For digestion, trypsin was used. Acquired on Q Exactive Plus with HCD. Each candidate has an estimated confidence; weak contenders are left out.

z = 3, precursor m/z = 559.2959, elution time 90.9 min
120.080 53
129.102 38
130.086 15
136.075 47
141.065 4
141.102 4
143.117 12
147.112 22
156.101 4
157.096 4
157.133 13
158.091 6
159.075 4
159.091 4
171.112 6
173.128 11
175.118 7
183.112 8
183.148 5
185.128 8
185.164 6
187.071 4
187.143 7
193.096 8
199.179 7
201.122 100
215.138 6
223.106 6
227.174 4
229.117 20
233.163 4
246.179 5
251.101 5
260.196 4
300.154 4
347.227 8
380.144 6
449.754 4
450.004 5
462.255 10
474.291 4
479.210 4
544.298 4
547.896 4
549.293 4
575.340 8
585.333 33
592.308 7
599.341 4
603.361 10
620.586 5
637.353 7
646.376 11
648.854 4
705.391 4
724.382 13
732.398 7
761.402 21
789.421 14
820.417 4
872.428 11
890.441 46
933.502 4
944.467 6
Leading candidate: RILSDFGYSYEVVK (prob. 0.99)
Modified residues: none
Matched intensity: 39%
Bond coverage: 9 of 13
Stretches of unproven order: R1-D5
Peak identities:
m/z 147.112: y1
m/z 246.179: y2
m/z 173.128: y3^2+
m/z 474.291: y4
m/z 637.353: y5
m/z 724.382: y6
m/z 944.467: y8
m/z 585.333: b5
m/z 732.398: b6
m/z 789.421: b7
m/z 129.102: y1-H2O
m/z 130.086: y1-NH3
m/z 380.144: internal SYE
m/z 479.210: internal SYEV
m/z 120.080: immonium F
m/z 136.075: immonium Y